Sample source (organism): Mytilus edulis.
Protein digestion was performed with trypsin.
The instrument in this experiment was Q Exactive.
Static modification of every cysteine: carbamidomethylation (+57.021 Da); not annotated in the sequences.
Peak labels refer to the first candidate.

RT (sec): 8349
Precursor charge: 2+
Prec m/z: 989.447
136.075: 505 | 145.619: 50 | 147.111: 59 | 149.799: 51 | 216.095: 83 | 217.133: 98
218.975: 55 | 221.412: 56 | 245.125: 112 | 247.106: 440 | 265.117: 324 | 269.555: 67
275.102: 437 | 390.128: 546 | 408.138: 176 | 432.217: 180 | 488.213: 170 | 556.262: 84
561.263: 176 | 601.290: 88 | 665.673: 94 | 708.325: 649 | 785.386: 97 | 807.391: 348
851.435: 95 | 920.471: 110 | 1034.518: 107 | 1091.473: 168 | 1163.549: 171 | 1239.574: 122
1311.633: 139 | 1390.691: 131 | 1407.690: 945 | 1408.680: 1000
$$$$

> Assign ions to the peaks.
147.111 y1 | 432.217 y5 | 561.263 y6 | 708.325 y7 | 807.391 y8 | 920.471 y9 | 1034.518 y10 | 1163.549 y11 | 1407.690 y13 | 408.138 b3 | 275.102 b2-H2O | 390.128 b3-H2O | 265.117 a2 | 217.133 PF-CO internal | 245.125 PF internal | 488.213 PFEN internal | 601.290 PFENL internal | 136.075 immonium Y

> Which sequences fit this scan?
- EYDYPFENLVFEGGGNK 99%

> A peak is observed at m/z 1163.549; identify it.
m/z 1163.549 = y11; the last 11 residues (ENLVFEGGGNK), charge 1+.